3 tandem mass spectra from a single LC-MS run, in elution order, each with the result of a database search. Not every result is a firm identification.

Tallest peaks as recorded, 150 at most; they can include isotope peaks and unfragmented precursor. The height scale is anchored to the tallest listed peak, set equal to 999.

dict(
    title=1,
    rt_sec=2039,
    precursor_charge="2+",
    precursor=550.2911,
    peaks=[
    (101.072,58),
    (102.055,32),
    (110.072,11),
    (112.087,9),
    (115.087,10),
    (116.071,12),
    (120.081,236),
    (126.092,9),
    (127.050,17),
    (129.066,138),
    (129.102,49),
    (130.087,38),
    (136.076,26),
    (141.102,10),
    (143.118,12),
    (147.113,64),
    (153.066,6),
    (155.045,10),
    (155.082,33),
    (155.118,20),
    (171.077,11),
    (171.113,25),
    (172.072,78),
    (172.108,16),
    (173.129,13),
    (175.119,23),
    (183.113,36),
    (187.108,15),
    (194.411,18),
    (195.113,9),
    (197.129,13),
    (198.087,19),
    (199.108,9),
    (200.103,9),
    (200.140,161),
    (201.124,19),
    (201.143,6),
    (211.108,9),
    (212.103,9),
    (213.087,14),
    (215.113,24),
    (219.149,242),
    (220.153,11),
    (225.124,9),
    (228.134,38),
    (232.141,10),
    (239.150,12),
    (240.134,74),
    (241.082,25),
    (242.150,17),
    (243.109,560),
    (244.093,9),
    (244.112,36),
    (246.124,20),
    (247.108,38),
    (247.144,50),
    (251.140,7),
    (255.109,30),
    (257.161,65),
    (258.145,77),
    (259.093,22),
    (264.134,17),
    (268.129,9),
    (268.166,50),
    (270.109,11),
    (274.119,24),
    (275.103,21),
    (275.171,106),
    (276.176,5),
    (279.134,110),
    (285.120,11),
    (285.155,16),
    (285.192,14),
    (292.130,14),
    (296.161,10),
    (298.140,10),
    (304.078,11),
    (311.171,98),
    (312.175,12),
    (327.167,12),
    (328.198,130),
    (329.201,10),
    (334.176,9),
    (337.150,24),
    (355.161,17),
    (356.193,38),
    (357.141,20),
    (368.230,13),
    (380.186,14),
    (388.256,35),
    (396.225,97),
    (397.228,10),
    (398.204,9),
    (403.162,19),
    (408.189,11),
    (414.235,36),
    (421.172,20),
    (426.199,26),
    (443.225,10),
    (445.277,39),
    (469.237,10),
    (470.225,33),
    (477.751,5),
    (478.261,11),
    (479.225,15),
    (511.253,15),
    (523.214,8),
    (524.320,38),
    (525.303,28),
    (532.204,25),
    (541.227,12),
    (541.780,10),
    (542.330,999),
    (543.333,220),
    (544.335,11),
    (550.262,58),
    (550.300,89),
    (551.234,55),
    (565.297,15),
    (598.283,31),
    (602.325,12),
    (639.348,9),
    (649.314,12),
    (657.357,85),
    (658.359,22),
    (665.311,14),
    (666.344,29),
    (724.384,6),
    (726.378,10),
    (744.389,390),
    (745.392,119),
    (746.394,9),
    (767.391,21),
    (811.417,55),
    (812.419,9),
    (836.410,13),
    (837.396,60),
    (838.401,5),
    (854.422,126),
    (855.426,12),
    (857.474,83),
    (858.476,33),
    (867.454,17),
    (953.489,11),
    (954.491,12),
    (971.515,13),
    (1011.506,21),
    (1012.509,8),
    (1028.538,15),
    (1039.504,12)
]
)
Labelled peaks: {"147.113": "y1", "275.171": "y2", "388.256": "y3", "445.277": "y4", "542.330": "y5", "657.357": "y6", "744.389": "y7", "857.474": "y8", "971.515": "y9", "1028.538": "y10", "129.066": "b2", "243.109": "b3", "356.193": "b4", "443.225": "b5", "129.102": "y1-H2O", "130.087": "y1-NH3", "257.161": "y2-H2O", "258.145": "y2-NH3", "525.303": "y5-NH3", "639.348": "y6-H2O", "726.378": "y7-H2O", "954.491": "y9-NH3", "477.751": "y9-NH3 2+", "1011.506": "y10-NH3", "426.199": "b5-NH3", "541.227": "b6-NH3", "101.072": "a2", "215.113": "a3", "328.198": "a4", "541.780": "p-NH3 2+", "143.118": "GL-CO internal", "155.082": "PG internal", "171.113": "GL internal", "172.072": "GN internal", "173.129": "IS-CO internal", "183.113": "IS-H2O internal", "200.140": "NI-CO internal", "201.124": "IS internal", "213.087": "DP internal", "228.134": "NI internal", "242.150": "LQ internal", "268.166": "PGL internal", "270.109": "DPG internal", "285.155": "GNI internal", "357.141": "SDPG internal", "396.225": "PGLQ internal", "201.143": "NI-CO internal 13C", "244.112": "b3 13C", "276.176": "y2 13C", "329.201": "a4 13C", "397.228": "PGLQ internal 13C", "543.333": "y5 13C", "544.335": "y5 13C2", "658.359": "y6 13C", "745.392": "y7 13C", "746.394": "y7 13C2", "858.476": "y8 13C", "1012.509": "y10-NH3 13C"}
Proposed peptide: AGNISDPGLQK (99%)
Matched intensity: 63%; From protein: Vinculin (VCL, P18206); Protein positions: 805-815

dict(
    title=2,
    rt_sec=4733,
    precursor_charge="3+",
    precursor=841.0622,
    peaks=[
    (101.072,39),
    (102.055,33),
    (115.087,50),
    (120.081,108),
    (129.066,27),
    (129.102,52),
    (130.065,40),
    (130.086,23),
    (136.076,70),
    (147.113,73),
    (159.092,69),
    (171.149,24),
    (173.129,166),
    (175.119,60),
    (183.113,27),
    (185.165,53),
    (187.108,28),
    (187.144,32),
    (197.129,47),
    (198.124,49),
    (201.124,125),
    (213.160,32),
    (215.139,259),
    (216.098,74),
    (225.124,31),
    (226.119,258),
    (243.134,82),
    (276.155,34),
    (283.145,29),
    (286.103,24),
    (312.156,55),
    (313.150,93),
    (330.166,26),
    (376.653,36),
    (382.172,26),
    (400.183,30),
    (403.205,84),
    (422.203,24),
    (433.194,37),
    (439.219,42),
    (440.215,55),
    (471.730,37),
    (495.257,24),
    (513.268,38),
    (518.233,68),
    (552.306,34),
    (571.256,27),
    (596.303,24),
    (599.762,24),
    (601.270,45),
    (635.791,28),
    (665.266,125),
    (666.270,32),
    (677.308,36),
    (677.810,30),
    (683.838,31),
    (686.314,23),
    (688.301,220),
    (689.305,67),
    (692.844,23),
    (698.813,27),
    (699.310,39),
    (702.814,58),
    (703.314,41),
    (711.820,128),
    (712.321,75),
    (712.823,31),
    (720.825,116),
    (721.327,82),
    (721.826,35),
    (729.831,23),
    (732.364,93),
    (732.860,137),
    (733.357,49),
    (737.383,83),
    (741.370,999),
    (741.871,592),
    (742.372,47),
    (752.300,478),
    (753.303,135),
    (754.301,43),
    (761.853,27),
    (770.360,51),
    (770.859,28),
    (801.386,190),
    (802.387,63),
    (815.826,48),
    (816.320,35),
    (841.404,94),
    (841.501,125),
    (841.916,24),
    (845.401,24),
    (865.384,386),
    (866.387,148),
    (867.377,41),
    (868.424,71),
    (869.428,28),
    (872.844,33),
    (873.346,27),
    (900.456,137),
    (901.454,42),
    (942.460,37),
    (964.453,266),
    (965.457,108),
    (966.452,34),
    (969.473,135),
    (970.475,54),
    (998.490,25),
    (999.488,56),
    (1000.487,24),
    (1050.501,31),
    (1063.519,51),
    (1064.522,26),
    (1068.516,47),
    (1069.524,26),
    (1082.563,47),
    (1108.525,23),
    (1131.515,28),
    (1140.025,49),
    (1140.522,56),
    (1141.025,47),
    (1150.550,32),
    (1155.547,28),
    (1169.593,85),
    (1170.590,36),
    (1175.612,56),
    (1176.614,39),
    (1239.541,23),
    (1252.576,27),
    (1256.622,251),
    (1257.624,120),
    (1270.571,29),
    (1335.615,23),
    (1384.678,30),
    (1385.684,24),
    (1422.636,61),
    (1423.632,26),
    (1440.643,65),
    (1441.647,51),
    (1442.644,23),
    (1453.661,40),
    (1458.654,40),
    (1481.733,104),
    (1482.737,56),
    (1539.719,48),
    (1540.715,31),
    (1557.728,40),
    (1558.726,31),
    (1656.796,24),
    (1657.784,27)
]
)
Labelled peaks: {"175.119": "y1", "403.205": "y3", "518.233": "y4", "665.266": "y5", "752.300": "y6", "376.653": "y6 2+", "865.384": "y7", "433.194": "y7 2+", "964.453": "y8", "1063.519": "y9", "1150.550": "y10", "1453.661": "y13", "1140.025": "y20 2+", "243.134": "b2", "330.166": "b3", "1068.516": "b9", "1155.547": "b10", "1270.571": "b11", "635.791": "b11 2+", "686.314": "b12 2+", "1458.654": "b13", "729.831": "b13 2+", "1557.728": "b14", "1656.796": "b15", "601.270": "y5-CH4SO", "688.301": "y6-CH4SO", "801.386": "y7-CH4SO", "900.456": "y8-CH4SO", "1131.515": "y20-NH3 2+", "225.124": "b2-H2O", "312.156": "b3-H2O", "440.215": "b4-H2O", "571.256": "b5-H2O", "699.310": "b6-H2O", "1050.501": "b9-H2O", "677.308": "b12-H2O 2+", "1440.643": "b13-H2O", "720.825": "b13-H2O 2+", "1539.719": "b14-H2O", "770.360": "b14-H2O 2+", "102.055": "a1", "215.139": "a2", "101.072": "Imm-Q", "666.270": "y5 13C", "677.810": "b12-H2O 2+ 13C", "689.305": "y6-CH4SO 13C", "721.327": "b13-H2O 2+ 13C", "721.826": "b13-H2O 2+ 13C2", "753.303": "y6 13C", "754.301": "y6 13C2", "770.859": "b14-H2O 2+ 13C", "802.387": "y7-CH4SO 13C", "866.387": "y7 13C", "901.454": "y8-CH4SO 13C", "965.457": "y8 13C", "966.452": "y8 13C2", "1064.522": "y9 13C", "1069.524": "b9 13C", "1140.522": "y20 2+ 13C", "1141.025": "y20 2+ 13C2", "1441.647": "b13-H2O 13C", "1442.644": "b13-H2O 13C2", "1540.715": "b14-H2O 13C", "1558.726": "b14 13C"}
Proposed peptide: ELSQMQTHISDTSVVLSM[+15.9949]DNNR (99%)
Matched intensity: 43%

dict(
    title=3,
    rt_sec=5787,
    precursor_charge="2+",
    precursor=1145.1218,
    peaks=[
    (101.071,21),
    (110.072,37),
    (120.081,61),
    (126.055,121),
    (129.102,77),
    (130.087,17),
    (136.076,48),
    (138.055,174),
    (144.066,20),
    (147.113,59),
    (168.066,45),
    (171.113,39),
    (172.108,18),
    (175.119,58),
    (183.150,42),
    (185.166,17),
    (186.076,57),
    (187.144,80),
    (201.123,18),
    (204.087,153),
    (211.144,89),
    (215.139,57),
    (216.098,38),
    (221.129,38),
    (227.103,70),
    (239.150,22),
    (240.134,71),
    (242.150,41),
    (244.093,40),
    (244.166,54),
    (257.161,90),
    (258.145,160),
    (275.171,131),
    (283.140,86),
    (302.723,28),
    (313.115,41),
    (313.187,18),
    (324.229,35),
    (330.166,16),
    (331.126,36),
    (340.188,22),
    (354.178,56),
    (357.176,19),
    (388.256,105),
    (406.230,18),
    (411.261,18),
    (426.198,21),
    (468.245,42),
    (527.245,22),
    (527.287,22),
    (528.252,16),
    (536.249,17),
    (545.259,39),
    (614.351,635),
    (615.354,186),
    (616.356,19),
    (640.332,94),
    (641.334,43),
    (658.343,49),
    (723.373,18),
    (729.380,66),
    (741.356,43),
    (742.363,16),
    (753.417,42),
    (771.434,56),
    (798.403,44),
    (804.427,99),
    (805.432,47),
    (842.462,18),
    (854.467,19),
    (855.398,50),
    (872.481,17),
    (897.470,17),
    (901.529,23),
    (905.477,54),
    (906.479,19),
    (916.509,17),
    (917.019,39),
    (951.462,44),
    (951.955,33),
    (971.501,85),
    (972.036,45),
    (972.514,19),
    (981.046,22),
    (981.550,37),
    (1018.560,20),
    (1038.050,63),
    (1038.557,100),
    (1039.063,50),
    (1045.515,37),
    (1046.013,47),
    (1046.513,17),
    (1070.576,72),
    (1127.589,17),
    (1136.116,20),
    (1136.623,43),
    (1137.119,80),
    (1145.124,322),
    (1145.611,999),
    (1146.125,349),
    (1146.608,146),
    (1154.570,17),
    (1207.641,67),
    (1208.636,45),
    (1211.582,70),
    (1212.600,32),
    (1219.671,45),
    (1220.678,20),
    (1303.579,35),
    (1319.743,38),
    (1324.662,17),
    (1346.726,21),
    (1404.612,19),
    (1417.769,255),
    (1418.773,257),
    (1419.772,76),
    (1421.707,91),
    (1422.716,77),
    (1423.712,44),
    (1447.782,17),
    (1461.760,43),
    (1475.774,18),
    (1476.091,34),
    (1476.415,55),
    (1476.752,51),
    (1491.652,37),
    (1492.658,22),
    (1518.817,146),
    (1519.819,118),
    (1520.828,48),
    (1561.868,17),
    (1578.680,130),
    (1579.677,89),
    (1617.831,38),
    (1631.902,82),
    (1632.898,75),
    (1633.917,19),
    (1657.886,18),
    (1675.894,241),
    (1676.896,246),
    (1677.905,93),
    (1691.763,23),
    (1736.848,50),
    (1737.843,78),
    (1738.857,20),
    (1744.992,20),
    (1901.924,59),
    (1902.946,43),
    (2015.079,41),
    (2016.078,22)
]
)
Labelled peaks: {"147.113": "y1", "275.171": "y2", "388.256": "y3", "614.351": "y5", "729.380": "y6", "842.462": "y7", "971.501": "y8", "1070.576": "y9", "1207.641": "y10", "1417.769": "y12", "1518.817": "y13", "1631.902": "y14", "1744.992": "y15", "916.509": "y16 2+", "981.046": "y17 2+", "1038.050": "y18 2+", "215.139": "b2", "545.259": "b5", "658.343": "b6", "771.434": "b7", "872.481": "b8", "1219.671": "b11", "1447.782": "b13", "1675.894": "b15", "2015.079": "b18", "129.102": "y1-H2O", "130.087": "y1-NH3", "257.161": "y2-H2O", "258.145": "y2-NH3", "972.036": "y17-H2O 2+", "527.245": "b5-H2O", "640.332": "b6-H2O", "753.417": "b7-H2O", "854.467": "b8-H2O", "1657.886": "b15-H2O", "187.144": "a2", "1136.116": "p-H2O 2+", "1145.124": "p 2+", "183.150": "PL-CO internal", "201.123": "SL internal", "211.144": "PL internal", "216.098": "NQ[+0.9840]-CO internal", "227.103": "PE internal", "242.150": "IQ internal", "244.093": "NQ[+0.9840] internal", "313.115": "NQ[+0.9840]S-H2O internal", "330.166": "Q[+0.9840]SL internal", "331.126": "NQ[+0.9840]S internal", "340.188": "PEI internal", "357.176": "INQ[+0.9840] internal", "468.245": "PEIQ internal", "101.071": "Imm-Q", "110.072": "Imm-H", "615.354": "y5 13C", "616.356": "y5 13C2", "641.334": "b6-H2O 13C", "981.550": "y17 2+ 13C", "1038.557": "y18 2+ 13C", "1039.063": "y18 2+ 13C2", "1136.623": "p-H2O 2+ 13C", "1137.119": "p-H2O 2+ 13C2", "1208.636": "y10 13C", "1220.678": "b11 13C", "1418.773": "y12 13C", "1419.772": "y12 13C2", "1519.819": "y13 13C", "1520.828": "y13 13C2", "1632.898": "y14 13C", "1676.896": "b15 13C", "1677.905": "b15 13C2", "2016.078": "b18 13C"}
Proposed peptide: TINQ[+0.9840]SLLTPLHVEIDPEIQK (60%) or TIN[+0.9840]QSLLTPLHVEIDPEIQK (35%)
The fragments leave the site open.
From protein: Keratin, type II cytoskeletal 4 (KRT4, P19013); Protein positions: 113-132

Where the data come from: organism=Homo sapiens. Experimental condition: material: saliva; clinical group: healthy; fraction: 4. Precursors were fragmented using HCD.